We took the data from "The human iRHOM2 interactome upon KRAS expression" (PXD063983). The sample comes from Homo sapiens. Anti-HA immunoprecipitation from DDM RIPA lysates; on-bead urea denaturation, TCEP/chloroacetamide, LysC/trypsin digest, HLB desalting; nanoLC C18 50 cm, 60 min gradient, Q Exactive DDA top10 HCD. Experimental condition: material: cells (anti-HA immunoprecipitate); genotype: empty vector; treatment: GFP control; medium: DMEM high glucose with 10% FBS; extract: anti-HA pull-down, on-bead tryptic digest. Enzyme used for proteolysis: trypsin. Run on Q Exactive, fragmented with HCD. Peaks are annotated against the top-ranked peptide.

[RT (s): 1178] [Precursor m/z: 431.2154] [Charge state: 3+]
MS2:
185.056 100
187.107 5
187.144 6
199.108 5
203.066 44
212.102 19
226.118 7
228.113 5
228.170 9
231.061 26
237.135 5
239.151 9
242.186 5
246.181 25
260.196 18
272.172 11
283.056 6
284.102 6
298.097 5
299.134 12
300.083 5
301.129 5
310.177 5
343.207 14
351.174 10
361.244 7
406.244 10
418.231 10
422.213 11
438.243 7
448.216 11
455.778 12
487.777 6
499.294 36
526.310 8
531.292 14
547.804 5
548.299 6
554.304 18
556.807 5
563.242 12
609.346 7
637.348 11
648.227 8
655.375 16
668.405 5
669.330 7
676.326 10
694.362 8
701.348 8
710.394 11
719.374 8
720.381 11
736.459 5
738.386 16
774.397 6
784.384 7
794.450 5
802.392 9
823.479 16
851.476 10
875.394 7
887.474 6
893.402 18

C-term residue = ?
Lysine, written K.

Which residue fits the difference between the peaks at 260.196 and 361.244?
It works out to 101.048, which fits threonine (T) (residue mass 101.048).

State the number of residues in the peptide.
The peptide has 11 residues.

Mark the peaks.
260.196,y2 +LK
361.244,y3 +T
719.374,y6 +PNM[+15.9949]
438.243,y7++ +R
487.777,y8++ +V
531.292,y9++ +S
231.061,b2 +DD
242.186,y2-H2O
655.375,y6-CH4SO
406.244,y7-CH4SO++
455.778,y8-CH4SO++
499.294,y9-CH4SO++
300.083,b3-H2O
203.066,a2

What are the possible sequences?
DDSVRPNM[+15.9949]TLK
Estimated confidence: very strong

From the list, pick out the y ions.
y2, y3, y6, y7, y8 and y9.